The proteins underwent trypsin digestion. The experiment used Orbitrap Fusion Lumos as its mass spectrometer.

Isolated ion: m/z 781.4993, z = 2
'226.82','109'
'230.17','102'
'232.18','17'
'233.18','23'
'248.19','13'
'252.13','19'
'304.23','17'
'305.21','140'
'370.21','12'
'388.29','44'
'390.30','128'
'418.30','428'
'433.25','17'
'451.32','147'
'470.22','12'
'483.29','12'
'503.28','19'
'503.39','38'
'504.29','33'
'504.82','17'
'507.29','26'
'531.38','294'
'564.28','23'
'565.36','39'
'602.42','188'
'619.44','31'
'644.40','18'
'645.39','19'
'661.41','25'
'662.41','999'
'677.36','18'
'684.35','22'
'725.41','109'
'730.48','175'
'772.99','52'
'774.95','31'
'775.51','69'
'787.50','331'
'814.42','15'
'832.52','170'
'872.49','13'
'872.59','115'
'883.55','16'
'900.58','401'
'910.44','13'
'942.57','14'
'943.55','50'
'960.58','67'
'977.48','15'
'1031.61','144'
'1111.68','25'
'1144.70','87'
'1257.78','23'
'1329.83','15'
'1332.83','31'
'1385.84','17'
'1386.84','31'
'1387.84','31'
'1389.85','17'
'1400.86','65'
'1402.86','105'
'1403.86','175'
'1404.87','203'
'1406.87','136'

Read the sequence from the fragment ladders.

The neutral mass is 1560.984 Da for the 2+ precursor at m/z 781.4993.

y ladder, starting at 19.018 for water plus a proton, read from the C-terminus:
y1 451.32: +432.30 = K(+304.21)
y2 565.36: +114.04 = N
y3 662.41: +97.05 = P
y5 832.52: +170.11 = a gap, perhaps A + V, or G + L/I
y6 960.58: +128.06 = Q
y7 1031.61: +71.03 = A
y8 1144.70: +113.09 = L/I
End of the y ladder to MH+: 417.29 = L/I with the terminal +304.21

b ions read from the N-terminal end; the starting point is a proton (1.007):
b1 418.30: +417.29 = L/I with the terminal +304.21
b2 531.38: +113.08 = L/I
b3 602.42: +71.04 = A
b4 730.48: +128.06 = Q
b5 787.50: +57.02 = G
b6 900.58: +113.08 = L/I
b8 1111.68: +211.10 = a gap, perhaps N + P
Whole peptide (MH+, less water) minus the last b ion: 432.30 = K(+304.21)

Spectrum assigned to [+304.2071]-LIAQGLPNK[+304.2071] (calc. 1560.985 Da). Telling L from I takes more than these masses.

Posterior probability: 0.99
Marked peaks: 305.21 intact tag | 370.21 IAQG internal | 390.30 a1 | 418.30 b1 | 451.32 y1 | 503.39 a2 | 531.38 b2 | 565.36 y2 | 602.42 b3 | 644.40 y3-18 | 645.39 y3-17 | 662.41 y3 | 730.48 b4 | 772.99 p-17^2 | 787.50 b5 | 832.52 y5 | 872.59 a6 | 883.55 b6-17 | 900.58 b6 | 943.55 y6-17 | 960.58 y6 | 1031.61 y7 | 1111.68 b8 | 1144.70 y8
Probably mixed in: [+304.2071]-DYTPEELSQYHLYPER, charge 3, m/z 782.05; its peaks: 564.28 y4 | 677.36 y5 | 684.35 b3 | 814.42 y6 | 910.44 b5 | 977.48 y7